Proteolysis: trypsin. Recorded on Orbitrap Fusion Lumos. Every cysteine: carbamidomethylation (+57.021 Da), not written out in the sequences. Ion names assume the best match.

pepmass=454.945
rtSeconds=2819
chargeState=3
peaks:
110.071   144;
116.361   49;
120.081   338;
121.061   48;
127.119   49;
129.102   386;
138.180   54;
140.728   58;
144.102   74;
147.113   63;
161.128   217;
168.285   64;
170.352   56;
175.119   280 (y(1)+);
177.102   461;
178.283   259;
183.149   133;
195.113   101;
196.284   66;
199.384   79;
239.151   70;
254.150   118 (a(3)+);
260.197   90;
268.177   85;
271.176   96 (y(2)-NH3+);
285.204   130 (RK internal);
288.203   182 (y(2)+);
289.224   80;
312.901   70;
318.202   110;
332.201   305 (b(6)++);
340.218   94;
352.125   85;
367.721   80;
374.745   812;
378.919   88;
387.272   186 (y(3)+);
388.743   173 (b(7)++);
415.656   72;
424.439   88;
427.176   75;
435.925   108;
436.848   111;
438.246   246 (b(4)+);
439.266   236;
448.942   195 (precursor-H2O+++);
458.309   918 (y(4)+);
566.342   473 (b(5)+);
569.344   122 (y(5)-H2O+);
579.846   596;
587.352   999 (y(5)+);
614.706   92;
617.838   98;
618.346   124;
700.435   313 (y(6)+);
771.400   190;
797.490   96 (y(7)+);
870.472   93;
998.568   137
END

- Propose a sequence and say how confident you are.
  (-17.03)-QAVRKPLEAVLR
Probability correct: 99%

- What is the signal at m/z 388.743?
  Ion b(7)++ is the peak at m/z 388.743: the first 7 residues (QAVRKPL), charge 2+.